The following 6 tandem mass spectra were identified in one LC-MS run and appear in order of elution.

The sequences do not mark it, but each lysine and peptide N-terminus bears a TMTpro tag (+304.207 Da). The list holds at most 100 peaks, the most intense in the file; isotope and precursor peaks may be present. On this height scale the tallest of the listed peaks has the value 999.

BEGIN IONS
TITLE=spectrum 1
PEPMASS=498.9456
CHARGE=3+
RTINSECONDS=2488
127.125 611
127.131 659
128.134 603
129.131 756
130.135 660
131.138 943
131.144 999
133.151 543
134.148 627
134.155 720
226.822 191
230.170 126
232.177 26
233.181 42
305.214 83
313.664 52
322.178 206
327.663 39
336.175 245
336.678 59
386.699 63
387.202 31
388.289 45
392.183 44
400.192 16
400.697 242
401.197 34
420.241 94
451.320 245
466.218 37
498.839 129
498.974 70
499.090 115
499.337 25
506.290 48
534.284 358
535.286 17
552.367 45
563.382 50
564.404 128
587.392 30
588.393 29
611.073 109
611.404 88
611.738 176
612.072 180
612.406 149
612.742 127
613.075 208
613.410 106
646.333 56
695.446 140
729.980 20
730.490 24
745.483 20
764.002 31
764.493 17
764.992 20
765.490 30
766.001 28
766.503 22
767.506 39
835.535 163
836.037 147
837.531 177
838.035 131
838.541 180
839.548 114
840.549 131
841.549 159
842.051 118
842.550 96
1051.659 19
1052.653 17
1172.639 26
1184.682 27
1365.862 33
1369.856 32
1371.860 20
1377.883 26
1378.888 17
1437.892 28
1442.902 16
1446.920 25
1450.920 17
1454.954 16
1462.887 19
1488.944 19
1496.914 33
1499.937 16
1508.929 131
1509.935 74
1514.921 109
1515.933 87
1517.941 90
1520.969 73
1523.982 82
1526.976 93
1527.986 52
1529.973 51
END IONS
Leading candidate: DNHEMIK
Assignment confidence: 0.99
Alternative assignments: nothing close
Modified residues: only the fixed ones
Mass error: -0.5 ppm
Matched intensity: 62%
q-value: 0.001
Measured neutral mass: 1493.815 Da
Fragment annotation: 131.144 reporter ion, 131.138 reporter ion, 129.131 reporter ion, 134.155 reporter ion, 130.135 reporter ion, 127.131 reporter ion, 134.148 reporter ion, 127.125 reporter ion, 128.134 reporter ion, 133.151 reporter ion, 534.284 b2, 336.175 b3(2+), 451.320 y1, 400.697 b4(2+), 695.446 y3, 564.404 y2, 420.241 b1, 305.214 intact tag, 336.678 b3(2+) iso1, 506.290 a2, 392.183 b4-NH3(2+), 327.663 b3-NH3(2+), 466.218 b5(2+), 401.197 b4(2+) iso1, 535.286 b2 iso1

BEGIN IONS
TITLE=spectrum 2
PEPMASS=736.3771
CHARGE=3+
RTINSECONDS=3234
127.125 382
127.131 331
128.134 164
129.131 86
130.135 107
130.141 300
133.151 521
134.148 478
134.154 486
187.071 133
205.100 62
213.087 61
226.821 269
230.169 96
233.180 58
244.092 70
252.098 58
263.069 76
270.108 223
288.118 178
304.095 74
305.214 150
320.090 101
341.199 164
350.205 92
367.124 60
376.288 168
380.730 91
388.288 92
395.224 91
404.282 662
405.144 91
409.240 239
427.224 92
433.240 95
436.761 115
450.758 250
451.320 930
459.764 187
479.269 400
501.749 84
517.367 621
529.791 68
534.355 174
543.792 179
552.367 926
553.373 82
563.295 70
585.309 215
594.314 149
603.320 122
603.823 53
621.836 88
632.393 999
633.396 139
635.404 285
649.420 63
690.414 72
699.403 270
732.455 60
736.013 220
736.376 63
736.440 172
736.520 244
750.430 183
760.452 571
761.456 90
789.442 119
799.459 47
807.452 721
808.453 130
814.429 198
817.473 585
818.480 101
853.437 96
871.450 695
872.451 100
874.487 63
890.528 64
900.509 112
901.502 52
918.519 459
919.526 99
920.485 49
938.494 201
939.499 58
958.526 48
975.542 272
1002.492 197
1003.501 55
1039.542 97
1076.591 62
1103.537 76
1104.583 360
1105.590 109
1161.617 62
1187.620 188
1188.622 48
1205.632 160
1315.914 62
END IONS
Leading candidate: VIDQGTGETMGDM[+15.9949]TK
Assignment confidence: 0.99
Alternative assignments: nothing close
Modified residues: oxidation on M13
Mass error: -0.5 ppm
Matched intensity: 79%
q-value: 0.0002
Measured neutral mass: 2206.109 Da
Fragment annotation: 632.393 b3, 451.320 y1, 552.367 y2, 807.452 y5-CH4SO, 871.450 y5, 404.282 b1, 517.367 b2, 817.473 b5, 760.452 b4, 133.151 reporter ion, 134.154 reporter ion, 134.148 reporter ion, 918.519 b6, 127.125 reporter ion, 1104.583 b8, 127.131 reporter ion, 130.141 reporter ion, 635.404 y3-CH4SO, 975.542 b7, 699.403 y3, 270.108 int TGE-H2O, 938.494 y6-CH4SO, 814.429 y4, 1002.492 y6, 1187.620 b9-H2O, 750.430 y4-CH4SO, 288.118 int TGE, 534.355 y2-H2O, 376.288 a1, 128.134 reporter ion, 341.199 y3-H2O(2+), 1205.632 b9, 305.214 intact tag, 633.396 b3 iso1, 187.071 int GE, 808.453 y5-CH4SO iso1, 900.509 b6-H2O, 1105.590 b8 iso1, 130.135 reporter ion, 818.480 b5 iso1, 320.090 int GDM[+15.9949], 872.451 y5 iso1, 919.526 b6 iso1, 1039.542 y7-CH4SO, 853.437 y5-H2O, 427.224 y5-H2O(2+), 350.205 y3(2+), 405.144 int TMGD, 761.456 b4 iso1, 129.131 reporter ion, 501.749 y6(2+), 553.373 y2 iso1, 1103.537 y7, 263.069 int DM[+15.9949], 304.095 int MGD, 244.092 int DQ, 890.528 a6, 736.376 precursor(3+), 1076.591 a8, 732.455 a4, 939.499 y6-CH4SO iso1, 1003.501 y6 iso1, 901.502 b6-NH3, 1188.622 b9-H2O iso1, 799.459 b5-H2O

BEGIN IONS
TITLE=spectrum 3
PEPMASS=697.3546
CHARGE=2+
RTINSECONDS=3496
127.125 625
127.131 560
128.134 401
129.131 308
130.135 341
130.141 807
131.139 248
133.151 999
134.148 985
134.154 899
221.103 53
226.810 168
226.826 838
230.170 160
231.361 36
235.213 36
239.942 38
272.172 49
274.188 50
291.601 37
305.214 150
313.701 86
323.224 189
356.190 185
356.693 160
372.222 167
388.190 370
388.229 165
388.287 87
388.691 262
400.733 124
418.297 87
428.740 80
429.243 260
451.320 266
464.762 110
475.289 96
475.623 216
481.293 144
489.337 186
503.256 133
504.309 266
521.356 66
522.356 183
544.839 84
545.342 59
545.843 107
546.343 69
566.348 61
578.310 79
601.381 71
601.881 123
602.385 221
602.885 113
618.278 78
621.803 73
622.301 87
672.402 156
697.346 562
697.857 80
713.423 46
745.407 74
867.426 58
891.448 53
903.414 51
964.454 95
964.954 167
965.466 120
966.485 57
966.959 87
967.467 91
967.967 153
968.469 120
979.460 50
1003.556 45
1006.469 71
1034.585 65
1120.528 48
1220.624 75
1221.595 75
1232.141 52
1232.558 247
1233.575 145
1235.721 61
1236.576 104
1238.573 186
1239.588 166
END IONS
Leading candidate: WGIDDDNVR
Assignment confidence: 0.90
Alternative assignments: nothing close
Modified residues: only the fixed ones
Mass error: -0.9 ppm
Matched intensity: 43%
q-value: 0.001
Measured neutral mass: 1392.695 Da
Fragment annotation: 133.151 reporter ion, 134.148 reporter ion, 134.154 reporter ion, 130.141 reporter ion, 127.125 reporter ion, 127.131 reporter ion, 128.134 reporter ion, 130.135 reporter ion, 129.131 reporter ion, 131.139 reporter ion, 388.229 y3, 305.214 intact tag, 503.256 y4, 618.278 y5, 1006.469 b6, 891.448 b5, 903.414 y8, 274.188 y2, 1120.528 b7

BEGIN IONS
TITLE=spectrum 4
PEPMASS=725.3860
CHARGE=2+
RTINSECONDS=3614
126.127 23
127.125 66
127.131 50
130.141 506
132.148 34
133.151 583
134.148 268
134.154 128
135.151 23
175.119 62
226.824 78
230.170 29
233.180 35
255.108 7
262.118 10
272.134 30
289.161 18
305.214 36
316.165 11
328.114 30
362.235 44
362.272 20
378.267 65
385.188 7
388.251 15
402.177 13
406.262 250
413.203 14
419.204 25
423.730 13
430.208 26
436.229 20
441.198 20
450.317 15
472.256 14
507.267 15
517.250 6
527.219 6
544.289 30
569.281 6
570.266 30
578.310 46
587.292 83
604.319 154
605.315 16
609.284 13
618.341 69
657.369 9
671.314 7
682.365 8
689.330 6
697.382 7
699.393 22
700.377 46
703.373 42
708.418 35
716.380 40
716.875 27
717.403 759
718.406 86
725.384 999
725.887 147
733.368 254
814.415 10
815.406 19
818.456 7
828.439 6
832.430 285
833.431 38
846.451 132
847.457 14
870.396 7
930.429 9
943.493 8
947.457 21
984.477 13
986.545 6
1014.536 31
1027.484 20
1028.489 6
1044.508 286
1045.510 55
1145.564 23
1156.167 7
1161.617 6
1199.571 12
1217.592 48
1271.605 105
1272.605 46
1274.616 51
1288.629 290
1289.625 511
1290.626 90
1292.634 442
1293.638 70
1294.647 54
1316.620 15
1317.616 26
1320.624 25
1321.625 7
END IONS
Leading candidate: TPDDLPAFNR
Assignment confidence: 0.99
Alternative assignments: nothing close
Modified residues: only the fixed ones
Mass error: -0.7 ppm
Matched intensity: 71%
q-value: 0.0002
Measured neutral mass: 1448.757 Da
Fragment annotation: 725.384 precursor(2+), 717.403 y6, 133.151 reporter ion, 130.141 reporter ion, 1044.508 y9, 832.430 y7, 134.148 reporter ion, 733.368 b4, 406.262 b1, 604.319 y5, 725.887 precursor(2+) iso1, 846.451 b5, 134.154 reporter ion, 718.406 y6 iso1, 587.292 y5-NH3, 618.341 b3, 127.125 reporter ion, 378.267 a1, 175.119 y1, 1045.510 y9 iso1, 127.131 reporter ion, 700.377 y6-NH3, 716.380 precursor-H2O(2+), 833.431 y7 iso1, 305.214 intact tag, 132.148 reporter ion, 1014.536 b7, 328.114 int PDD, 272.134 y2-NH3, 716.875 precursor-H2O(2+) iso1, 430.208 int PAFN, 419.204 y3-NH3, 135.151 reporter ion, 126.127 reporter ion, 947.457 y8, 441.198 int PDDL, 436.229 y3, 1027.484 y9-NH3, 815.406 y7-NH3, 289.161 y2, 507.267 y4, 847.457 b5 iso1, 609.284 int PDDLPA, 316.165 int PAF, 814.415 y7-H2O, 262.118 int FN, 930.429 y8-NH3, 818.456 a5, 1161.617 b8, 1028.489 y9-NH3 iso1, 828.439 b5-H2O, 986.545 a7

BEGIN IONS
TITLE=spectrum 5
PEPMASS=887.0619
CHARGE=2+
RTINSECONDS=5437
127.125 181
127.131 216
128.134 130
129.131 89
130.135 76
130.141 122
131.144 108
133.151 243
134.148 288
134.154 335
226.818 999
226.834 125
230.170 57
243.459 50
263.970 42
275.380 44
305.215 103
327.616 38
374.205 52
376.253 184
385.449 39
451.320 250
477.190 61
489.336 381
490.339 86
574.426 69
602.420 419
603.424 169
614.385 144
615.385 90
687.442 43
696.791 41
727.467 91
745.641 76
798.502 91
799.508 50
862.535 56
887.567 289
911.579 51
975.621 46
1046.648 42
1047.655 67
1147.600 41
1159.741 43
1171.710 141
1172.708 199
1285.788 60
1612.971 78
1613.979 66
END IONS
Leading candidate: ALLPYLALYK
Assignment confidence: 0.99
Alternative assignments: nothing close
Modified residues: only the fixed ones
Mass error: -0.3 ppm
Matched intensity: 66%
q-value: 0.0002
Measured neutral mass: 1772.109 Da
Fragment annotation: 602.420 b3, 489.336 b2, 134.154 reporter ion, 134.148 reporter ion, 451.320 y1, 133.151 reporter ion, 127.131 reporter ion, 1172.708 y7 iso1, 376.253 b1, 127.125 reporter ion, 603.424 b3 iso1, 614.385 y2, 1171.710 y7, 128.134 reporter ion, 130.141 reporter ion, 131.144 reporter ion, 305.215 intact tag, 798.502 y4, 727.467 y3, 615.385 y2 iso1, 129.131 reporter ion, 490.339 b2 iso1, 130.135 reporter ion, 574.426 a3, 862.535 b5, 374.205 int LPY, 799.508 y4 iso1, 975.621 b6, 1159.741 b8, 1046.648 b7

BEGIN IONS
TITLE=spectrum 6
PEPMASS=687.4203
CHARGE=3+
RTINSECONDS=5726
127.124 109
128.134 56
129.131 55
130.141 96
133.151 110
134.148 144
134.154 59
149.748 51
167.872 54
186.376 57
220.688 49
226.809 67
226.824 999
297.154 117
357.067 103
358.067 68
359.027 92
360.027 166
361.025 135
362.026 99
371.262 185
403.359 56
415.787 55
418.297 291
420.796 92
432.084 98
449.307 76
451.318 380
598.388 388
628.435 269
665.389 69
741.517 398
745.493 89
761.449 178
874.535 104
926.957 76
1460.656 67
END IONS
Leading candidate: IPLLVGGTMLYFK
Assignment confidence: 0.99
Alternative assignments: nothing close
Modified residues: only the fixed ones
Mass error: -0.5 ppm
Matched intensity: 47%
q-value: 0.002
Measured neutral mass: 2059.239 Da
Fragment annotation: 741.517 b4, 598.388 y2, 451.318 y1, 418.297 b1, 628.435 b3, 761.449 y3, 134.148 reporter ion, 133.151 reporter ion, 127.124 reporter ion, 874.535 y4, 130.141 reporter ion, 134.154 reporter ion, 128.134 reporter ion, 129.131 reporter ion

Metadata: Protease for the digest: trypsin. Source instrument: Orbitrap Fusion Lumos.